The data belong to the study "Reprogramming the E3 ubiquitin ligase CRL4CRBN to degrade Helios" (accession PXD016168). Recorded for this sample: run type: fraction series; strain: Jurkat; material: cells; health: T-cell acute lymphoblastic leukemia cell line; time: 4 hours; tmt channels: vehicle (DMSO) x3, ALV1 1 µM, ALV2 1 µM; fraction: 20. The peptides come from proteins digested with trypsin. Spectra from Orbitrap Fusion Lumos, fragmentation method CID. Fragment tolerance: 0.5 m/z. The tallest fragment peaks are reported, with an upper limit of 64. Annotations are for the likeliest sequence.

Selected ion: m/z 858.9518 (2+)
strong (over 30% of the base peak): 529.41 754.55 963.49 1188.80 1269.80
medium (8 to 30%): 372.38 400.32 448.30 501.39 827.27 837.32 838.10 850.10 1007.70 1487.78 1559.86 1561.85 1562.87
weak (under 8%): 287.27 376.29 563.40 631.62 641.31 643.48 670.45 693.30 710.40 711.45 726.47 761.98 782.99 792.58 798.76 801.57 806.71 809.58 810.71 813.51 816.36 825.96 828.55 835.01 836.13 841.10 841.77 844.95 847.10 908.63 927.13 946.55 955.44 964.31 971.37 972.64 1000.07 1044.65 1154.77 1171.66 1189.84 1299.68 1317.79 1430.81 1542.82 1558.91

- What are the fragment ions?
  y3 448.30 | y4 563.40 | y5 710.40 | y6 809.58 | y8 963.49 | y10 1188.80 | y11 1317.79 | y12 1430.81 | b1 287.27 | b2 400.32 | b3 529.41 | b5 754.55 | b7 908.63 | b8 1007.70 | b9 1154.77 | b10 1269.80 | b12 1542.82 | y5-NH3 693.30 | y8-NH3 946.55 | y10-NH3 1171.66 | y11-H2O 1299.68 | a2 372.38 | a3 501.39 | a5 726.47 | precursor-H2O^2 850.10 | y8 isotope 964.31 | y10 isotope 1189.84

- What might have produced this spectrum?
  [TMT6plex]-GLEPQPGVFDC[Carbamidomethyl]LR (confidence 99%)

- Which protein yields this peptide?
  Tyrosine-protein kinase ZAP-70 (ZAP70, P43403), residues 107 to 119.

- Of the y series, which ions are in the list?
  y3, y4, y5, y6, y8, y10, y11 and y12.